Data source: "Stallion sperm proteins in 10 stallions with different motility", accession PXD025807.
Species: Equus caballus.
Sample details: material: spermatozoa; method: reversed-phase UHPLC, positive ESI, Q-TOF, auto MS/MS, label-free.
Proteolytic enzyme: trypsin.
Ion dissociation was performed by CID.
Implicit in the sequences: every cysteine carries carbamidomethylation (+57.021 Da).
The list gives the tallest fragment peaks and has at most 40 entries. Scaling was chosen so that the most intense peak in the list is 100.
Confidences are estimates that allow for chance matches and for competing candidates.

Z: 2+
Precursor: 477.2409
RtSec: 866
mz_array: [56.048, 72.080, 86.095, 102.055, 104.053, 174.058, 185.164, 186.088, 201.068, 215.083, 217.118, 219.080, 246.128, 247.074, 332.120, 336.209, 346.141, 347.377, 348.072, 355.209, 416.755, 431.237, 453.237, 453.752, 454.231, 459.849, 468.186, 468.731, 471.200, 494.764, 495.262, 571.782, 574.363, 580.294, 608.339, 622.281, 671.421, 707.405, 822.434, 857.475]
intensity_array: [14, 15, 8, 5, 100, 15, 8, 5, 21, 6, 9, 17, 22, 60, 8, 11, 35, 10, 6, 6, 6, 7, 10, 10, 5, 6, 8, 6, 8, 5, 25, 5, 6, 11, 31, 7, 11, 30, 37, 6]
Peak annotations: Imm-M (104.053), b2 (247.074), y7 (822.434), b3 (346.141), y5 (608.339), y6 (707.405), a2 (219.080), Imm-V (72.080), Imm-L/I (86.095), b5 (622.281), precursor-NH3++ (468.731), internal QG (186.088)
Interpretation: MDVLYQGK (98%)
Formula: C42H68N10O13S; Calculated mass: 952.4688 Da; Share of listed intensity explained: 57%; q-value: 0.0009